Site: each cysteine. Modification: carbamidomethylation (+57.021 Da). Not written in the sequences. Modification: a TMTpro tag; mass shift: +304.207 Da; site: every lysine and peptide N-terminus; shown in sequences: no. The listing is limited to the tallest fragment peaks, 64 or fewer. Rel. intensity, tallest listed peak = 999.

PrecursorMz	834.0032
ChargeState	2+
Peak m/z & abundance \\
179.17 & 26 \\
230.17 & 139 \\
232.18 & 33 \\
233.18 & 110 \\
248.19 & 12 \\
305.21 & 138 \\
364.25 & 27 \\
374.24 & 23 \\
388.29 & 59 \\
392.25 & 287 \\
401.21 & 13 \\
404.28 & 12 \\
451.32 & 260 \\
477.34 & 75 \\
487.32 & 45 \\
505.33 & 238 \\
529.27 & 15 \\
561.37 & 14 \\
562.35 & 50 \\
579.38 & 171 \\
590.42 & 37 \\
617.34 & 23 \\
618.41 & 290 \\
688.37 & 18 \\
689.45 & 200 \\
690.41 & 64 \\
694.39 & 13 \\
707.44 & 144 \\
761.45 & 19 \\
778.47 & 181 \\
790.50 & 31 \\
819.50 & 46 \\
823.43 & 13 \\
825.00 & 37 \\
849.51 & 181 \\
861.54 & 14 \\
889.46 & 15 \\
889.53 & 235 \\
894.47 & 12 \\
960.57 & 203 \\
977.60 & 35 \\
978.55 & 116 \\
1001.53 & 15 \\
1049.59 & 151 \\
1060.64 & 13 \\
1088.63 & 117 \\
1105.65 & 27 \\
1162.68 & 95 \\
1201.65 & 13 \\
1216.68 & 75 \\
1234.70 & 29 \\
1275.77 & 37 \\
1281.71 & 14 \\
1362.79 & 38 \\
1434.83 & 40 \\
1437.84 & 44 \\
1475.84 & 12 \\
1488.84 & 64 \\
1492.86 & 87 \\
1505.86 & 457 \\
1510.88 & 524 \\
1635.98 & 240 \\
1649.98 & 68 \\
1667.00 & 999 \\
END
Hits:
1) SILAEAAQQK - secure, 99%
PTMs: only the fixed ones; Elemental formula: C61[13C]14H129N15[15N]4O22; Theoretical neutral mass: 1665.9911 Da; Precursor error: +0.5 ppm; Species: Python bivittatus
Fragment matches:
  305.21 intact tag
  364.25 a1+
  392.25 b1+
  451.32 y1+
  477.34 a2+
  487.32 b2-H2O+
  505.33 b2+
  561.37 y2-H2O+
  562.35 y2-NH3+
  579.38 y2+
  590.42 a3+
  618.41 b3+
  689.45 b4+
  690.41 y3-NH3+
  707.44 y3+
  761.45 y4-NH3+
  778.47 y4+
  825.00 p-H2O++
  849.51 y5+
  861.54 a6+
  889.53 b6+
  960.57 b7+
  978.55 y6+
  1049.59 y7+
  1060.64 a8+
  1088.63 b8+
  1162.68 y8+
  1216.68 b9+
  1275.77 y9+
  1667.00 p+

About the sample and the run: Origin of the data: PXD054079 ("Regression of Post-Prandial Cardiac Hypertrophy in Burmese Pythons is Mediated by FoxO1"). The sample derives from Python bivittatus. Digestion protease: trypsin. Measured on Q Exactive HF-X. Where isotope peaks gave a fragment's charge, it was converted to its singly charged m/z.